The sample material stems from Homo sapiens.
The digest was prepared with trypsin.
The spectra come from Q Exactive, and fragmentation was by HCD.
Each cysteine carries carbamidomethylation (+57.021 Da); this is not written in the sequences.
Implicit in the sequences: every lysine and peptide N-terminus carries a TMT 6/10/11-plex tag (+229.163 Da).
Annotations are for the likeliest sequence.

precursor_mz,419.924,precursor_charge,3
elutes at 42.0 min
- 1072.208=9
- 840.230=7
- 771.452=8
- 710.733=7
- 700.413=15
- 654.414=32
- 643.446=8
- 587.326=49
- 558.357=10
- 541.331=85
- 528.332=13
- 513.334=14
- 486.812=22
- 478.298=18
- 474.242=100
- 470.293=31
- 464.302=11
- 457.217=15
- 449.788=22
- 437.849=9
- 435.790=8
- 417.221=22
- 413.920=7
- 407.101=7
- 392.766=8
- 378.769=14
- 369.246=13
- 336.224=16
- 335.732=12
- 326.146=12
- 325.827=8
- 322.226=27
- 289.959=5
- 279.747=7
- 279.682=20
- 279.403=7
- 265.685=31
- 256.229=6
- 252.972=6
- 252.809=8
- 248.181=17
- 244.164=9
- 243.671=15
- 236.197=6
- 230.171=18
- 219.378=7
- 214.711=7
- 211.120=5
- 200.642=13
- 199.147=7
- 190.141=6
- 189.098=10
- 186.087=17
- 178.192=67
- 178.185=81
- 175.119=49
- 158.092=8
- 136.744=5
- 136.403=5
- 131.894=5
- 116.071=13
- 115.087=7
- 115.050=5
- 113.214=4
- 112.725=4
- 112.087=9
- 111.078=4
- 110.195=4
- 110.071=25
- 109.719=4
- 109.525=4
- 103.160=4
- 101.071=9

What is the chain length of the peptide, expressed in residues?
It has 10 residues.

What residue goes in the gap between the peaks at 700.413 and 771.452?
Gap: 71.039 | Match: alanine (A) | Residue mass: 71.037

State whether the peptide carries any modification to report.
Negative.

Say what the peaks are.
m/z 175.119: y1
m/z 417.221: y4
m/z 474.242: y5
m/z 587.326: y6
m/z 700.413: y7
m/z 771.452: y8
m/z 244.164: b2(2+)
m/z 558.357: b3
m/z 279.682: b3(2+)
m/z 336.224: b4(2+)
m/z 392.766: b5(2+)
m/z 449.788: b7(2+)
m/z 478.298: b8(2+)
m/z 158.092: y1-NH3
m/z 457.217: y5-NH3
m/z 470.293: b2-NH3
m/z 541.331: b3-NH3
m/z 654.414: b4-NH3
m/z 413.920: prec-H2O(3+)
m/z 115.050: internal-GG
m/z 186.087: internal-GQ
m/z 101.071: immonium Q
m/z 112.087: immonium R-NH3
m/z 230.171: tag ion

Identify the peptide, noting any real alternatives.
RTALLGGGQR (high)

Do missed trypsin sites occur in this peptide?
1: after R1.